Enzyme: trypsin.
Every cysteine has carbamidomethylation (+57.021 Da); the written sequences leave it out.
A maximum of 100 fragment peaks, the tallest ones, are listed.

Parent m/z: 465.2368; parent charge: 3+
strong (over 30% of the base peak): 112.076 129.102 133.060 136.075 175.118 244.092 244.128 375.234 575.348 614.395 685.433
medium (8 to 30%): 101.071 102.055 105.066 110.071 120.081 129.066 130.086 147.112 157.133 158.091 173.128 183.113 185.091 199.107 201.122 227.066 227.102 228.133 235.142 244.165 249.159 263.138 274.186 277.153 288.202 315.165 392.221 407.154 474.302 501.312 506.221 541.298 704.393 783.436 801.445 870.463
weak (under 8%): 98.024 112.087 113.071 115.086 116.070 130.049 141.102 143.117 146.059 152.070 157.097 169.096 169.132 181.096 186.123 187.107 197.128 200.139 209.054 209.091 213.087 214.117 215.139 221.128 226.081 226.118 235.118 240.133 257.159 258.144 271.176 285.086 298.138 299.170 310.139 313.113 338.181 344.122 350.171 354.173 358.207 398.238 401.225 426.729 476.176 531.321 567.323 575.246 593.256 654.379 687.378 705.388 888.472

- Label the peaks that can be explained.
  175.118 y1; 274.186 y2; 375.234 y3; 474.302 y4; 575.348 y5; 704.393 y6; 801.445 y7; 401.225 y7(2+); 888.472 y8; 244.092 b2; 407.154 b3; 506.221 b4; 593.256 b5; 158.091 y1-NH3; 257.159 y2-NH3; 358.207 y3-NH3; 783.436 y7-H2O; 392.221 y7-H2O(2+); 870.463 y8-H2O; 226.081 b2-H2O; 227.066 b2-NH3; 575.246 b5-H2O; 350.171 internal-YVS; 101.071 Imm-Q; 102.055 Imm-E; 112.087 Imm-R-NH3; 136.075 Imm-Y

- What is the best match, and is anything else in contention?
  DQYVSPETVTVR (prob. 99%)

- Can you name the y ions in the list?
  y1, y2, y3, y4, y5, y6, y7 and y8.

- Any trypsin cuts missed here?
  The peptide contains none.